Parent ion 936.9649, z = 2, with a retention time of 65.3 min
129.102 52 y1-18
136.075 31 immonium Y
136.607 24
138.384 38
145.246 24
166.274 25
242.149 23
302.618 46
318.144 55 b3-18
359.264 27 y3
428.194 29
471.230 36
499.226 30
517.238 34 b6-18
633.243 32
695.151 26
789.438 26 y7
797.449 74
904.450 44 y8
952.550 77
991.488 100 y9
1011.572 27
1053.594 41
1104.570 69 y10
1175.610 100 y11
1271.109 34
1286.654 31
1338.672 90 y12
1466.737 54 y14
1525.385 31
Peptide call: STFAGAYAISDDSEVVLK
Confidence in the match: fairly high, 90%
Alternatives: none in contention
Elemental formula: C83H129N19O30; Precursor error: -0.0 ppm; Matched intensity: 51%; Backbone bonds with an ion: 8 of 17; Source protein: Phosphatidylserine decarboxylase (ASPBRDRAFT_49221, A0A1L9U396); Position in protein: 184-201; Precursor neutral mass: 1871.915 Da; Order not shown by the fragments: S1-A4, G5-A6, D12-V15, V16-K18

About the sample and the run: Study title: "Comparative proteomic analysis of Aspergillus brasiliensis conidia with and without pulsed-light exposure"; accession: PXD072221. The sample originates from Aspergillus brasiliensis CBS 101740. Experimental condition: strain: CBS 101740; material: conidia; treatment: pulsed light; dose: 1.24 J/cm2. Digestion enzyme: trypsin. Data acquired on Q Exactive HF.